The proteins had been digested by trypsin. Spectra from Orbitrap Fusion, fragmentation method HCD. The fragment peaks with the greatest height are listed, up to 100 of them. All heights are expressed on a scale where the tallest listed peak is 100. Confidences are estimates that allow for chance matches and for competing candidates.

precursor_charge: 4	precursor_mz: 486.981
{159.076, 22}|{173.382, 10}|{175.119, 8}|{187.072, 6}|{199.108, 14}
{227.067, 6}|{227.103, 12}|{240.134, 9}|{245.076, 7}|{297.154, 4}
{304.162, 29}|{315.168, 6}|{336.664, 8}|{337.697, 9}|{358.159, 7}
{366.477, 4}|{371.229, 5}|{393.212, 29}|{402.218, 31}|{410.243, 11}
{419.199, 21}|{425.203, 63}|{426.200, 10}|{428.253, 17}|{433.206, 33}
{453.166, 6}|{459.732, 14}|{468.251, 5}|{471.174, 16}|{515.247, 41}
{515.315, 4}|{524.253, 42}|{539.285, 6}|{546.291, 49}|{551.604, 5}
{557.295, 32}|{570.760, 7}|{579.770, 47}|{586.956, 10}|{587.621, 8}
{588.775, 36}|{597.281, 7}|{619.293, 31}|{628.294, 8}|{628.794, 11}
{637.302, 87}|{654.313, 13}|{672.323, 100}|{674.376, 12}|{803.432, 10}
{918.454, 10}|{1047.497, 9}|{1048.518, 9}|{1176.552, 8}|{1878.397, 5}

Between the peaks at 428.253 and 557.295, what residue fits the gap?
Here the gap is 129.042, a match for glutamate (E) with its residue mass of 129.043.

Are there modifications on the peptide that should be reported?
None.

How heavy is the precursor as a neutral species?
1943.895 Da, where the mass equals 4 times (m/z − 1.00728).

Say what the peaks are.
159.08 a2
175.12 y1
187.07 b2
199.11 int(PE-CO)
227.07 int(ED-H2O)
227.10 int(PE)
245.08 int(ED)
297.15 b3-H2O
304.16 y2
315.17 b3
336.66 b6^2+
337.70 y5^2+
371.23 int(KLE)
393.21 y6-H2O^2+
402.22 y6^2+
410.24 b4-H2O
425.20 y10^3+
428.25 b4
433.21 y3
459.73 y7^2+
471.17 int(EDPE)
515.25 y8-H2O^2+
524.25 y8^2+
539.29 b5-H2O
546.29 y4
557.30 b5
579.77 y9-H2O^2+
586.96 y14^3+
588.78 y9^2+
628.29 y10-H2O^2+
628.79 y10-NH3^2+
637.30 y10^2+
654.31 b6-H2O
672.32 b6
803.43 y6
918.45 y7
1047.50 y8
1176.55 y9

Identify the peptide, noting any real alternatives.
DAKLEDPEEDEKIEER
Assignment confidence: confident, 99%
Next best: none

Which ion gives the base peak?
m/z 672.323: b6, the first 6 residues (DAKLED), charge 1+.

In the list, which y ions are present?
y1, y2, y3, y4, y5, y6, y7, y8, y9, y10 and y14.